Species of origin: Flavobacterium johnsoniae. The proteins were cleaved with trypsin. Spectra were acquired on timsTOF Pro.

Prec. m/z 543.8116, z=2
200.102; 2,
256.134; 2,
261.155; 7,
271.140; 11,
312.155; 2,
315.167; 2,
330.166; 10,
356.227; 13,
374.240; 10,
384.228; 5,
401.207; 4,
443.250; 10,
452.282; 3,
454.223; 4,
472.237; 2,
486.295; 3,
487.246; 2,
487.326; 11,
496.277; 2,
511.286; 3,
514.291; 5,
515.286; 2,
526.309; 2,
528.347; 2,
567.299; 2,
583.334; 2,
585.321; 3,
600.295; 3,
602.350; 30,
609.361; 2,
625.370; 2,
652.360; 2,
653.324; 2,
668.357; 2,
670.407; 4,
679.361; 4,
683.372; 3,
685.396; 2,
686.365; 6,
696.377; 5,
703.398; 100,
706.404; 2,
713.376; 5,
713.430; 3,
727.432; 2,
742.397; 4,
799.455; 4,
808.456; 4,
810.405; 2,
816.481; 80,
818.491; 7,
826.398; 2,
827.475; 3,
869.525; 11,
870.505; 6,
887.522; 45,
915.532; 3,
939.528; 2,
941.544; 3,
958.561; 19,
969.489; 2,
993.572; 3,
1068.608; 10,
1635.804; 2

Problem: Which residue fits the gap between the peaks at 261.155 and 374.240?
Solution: Here the gap is 113.085, a match for leucine or isoleucine (L/I) with its residue mass of 113.084.

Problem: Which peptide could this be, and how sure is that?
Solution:
1. GAAALTDLINK (0.99)

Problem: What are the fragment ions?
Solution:
200.102	b3
261.155	y2
271.140	b4
312.155	internal LTD-H2O
330.166	internal LTD
356.227	y3-H2O
374.240	y3
384.228	b5
443.250	internal LTDL
487.326	y4
585.321	y5-NH3
600.295	b7
602.350	y5
685.396	y6-H2O
686.365	y6-NH3
703.398	y6
713.376	b8
799.455	y7-NH3
808.456	b9-H2O
816.481	y7
869.525	y8-H2O
870.505	y8-NH3
887.522	y8
941.544	y9-NH3
958.561	y9

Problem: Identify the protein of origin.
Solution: AsmA-like C-terminal region (SAMN05444388_101196, A0A1M5G061), residues 819 to 829.

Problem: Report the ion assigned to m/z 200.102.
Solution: m/z 200.102 is identified as b3, representing the first 3 residues (GAA), charge 1+.

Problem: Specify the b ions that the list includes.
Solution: b3, b4, b5, b7 and b8.

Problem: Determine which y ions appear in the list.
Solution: y2, y3, y4, y5, y6, y7, y8 and y9.